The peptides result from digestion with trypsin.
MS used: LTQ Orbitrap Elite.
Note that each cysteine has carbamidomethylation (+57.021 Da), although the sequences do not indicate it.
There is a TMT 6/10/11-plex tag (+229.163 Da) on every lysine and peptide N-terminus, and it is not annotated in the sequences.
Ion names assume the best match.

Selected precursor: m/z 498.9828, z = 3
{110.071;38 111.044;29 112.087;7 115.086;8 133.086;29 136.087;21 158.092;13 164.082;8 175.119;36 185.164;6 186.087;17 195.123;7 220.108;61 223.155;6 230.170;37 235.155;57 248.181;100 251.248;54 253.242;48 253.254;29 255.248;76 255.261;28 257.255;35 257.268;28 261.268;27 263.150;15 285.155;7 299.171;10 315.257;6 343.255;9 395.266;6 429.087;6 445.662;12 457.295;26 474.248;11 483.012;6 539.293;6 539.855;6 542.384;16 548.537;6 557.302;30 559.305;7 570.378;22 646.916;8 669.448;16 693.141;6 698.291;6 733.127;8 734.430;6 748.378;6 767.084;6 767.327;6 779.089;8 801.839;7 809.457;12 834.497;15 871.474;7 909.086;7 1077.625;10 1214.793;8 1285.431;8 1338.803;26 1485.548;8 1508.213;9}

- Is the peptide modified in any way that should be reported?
  Modifications to report: none.

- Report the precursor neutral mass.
  Applying (m/z − 1.00728) × 3 yields 1493.927 Da.

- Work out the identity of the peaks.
  imm. R-NH3 = 112.087, y1-NH3+ = 158.092, y1+ = 175.119, whole tag = 230.170, a1+ = 315.257, b1+ = 343.255, b2+ = 457.295, y5-H2O+ = 539.293, a3+ = 542.384, y5+ = 557.302, b3+ = 570.378, b4+ = 669.448, y7-NH3+ = 809.457

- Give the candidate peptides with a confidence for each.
  LNLVIRPVGER (0.99)